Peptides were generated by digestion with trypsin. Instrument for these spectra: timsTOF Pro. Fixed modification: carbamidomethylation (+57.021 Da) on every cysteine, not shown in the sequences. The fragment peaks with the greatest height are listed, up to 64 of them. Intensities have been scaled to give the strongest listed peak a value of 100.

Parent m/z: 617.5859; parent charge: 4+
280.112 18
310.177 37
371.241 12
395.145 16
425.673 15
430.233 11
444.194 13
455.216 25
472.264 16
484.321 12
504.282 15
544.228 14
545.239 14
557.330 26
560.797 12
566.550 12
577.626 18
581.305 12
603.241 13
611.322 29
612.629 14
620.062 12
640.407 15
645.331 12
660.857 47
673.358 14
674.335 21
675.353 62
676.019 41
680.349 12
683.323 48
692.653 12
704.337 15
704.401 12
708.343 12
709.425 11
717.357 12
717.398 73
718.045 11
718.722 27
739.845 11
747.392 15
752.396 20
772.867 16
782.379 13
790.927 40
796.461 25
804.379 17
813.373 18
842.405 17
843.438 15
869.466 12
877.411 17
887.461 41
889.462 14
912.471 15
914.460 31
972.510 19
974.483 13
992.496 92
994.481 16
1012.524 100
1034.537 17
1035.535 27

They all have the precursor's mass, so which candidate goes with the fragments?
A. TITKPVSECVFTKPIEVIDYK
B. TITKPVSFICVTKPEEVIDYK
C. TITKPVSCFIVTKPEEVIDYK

TITKPVSCFIVTKPEEVIDYK, option C.

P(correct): 99%
Interpreted peaks: 310.177 -> y2 | 444.194 -> internal PVSC | 455.216 -> internal PEEV | 560.797 -> y9++ | 611.322 -> y10++ | 640.407 -> b6 | 660.857 -> y11++ | 675.353 -> y17+++ | 683.323 -> internal PEEVID | 709.425 -> b7-H2O | 717.398 -> y12++ | 718.045 -> y18+++ | 790.927 -> y13++ | 869.466 -> b8-H2O | 887.461 -> b8 | 914.460 -> y15++ | 974.483 -> y8-H2O | 992.496 -> y8 | 1012.524 -> y17++ | 1034.537 -> b9